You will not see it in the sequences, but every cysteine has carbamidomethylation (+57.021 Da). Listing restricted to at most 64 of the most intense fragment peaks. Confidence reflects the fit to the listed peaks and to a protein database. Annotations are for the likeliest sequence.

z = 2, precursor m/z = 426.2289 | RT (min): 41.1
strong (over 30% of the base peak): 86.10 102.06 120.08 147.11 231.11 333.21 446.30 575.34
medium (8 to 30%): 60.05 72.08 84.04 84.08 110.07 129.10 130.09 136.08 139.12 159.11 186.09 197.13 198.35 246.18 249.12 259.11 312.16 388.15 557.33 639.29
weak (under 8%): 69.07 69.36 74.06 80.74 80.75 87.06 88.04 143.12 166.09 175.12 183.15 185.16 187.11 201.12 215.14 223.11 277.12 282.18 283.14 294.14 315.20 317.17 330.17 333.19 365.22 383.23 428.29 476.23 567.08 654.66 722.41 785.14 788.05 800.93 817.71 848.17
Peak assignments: 60.05 imm S | 72.08 imm V | 84.04 imm E-H2O | 84.08 imm K-NH3 | 86.10 imm L/I | 102.06 a1 | 120.08 imm F | 129.10 y1-H2O | 130.09 y1-NH3 | 147.11 y1 | 159.11 int(SV-CO) | 187.11 int(SV) | 201.12 int(IS) | 215.14 y4-NH3++ | 246.18 y2 | 249.12 a2 | 259.11 b2-H2O | 277.12 b2 | 312.16 int(EIS-H2O) | 315.20 y3-H2O | 330.17 int(EIS) | 333.21 y3 | 388.15 b3-H2O | 428.29 y4-H2O | 446.30 y4 | 557.33 y5-H2O | 575.34 y5 | 722.41 y6
Possible identities:
#1 EFEISVK | 0.99
PTMs: none
Theoretical neutral mass: 850.4436 Da
Cleavages seen: 6 of 6
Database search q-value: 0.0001
From protein: Hemicentin-1 (A0A5K4FDL1)
Observed mass: 850.443 Da
Order not shown by the fragments: none

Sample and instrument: Sample source (organism): Schistosoma mansoni. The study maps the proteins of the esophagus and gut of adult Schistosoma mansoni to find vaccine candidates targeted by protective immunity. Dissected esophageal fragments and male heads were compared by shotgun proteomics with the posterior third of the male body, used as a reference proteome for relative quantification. Sample details: material: esophageal fragment; time: adult, 45 days after mouse infection. Protease for the digest: trypsin.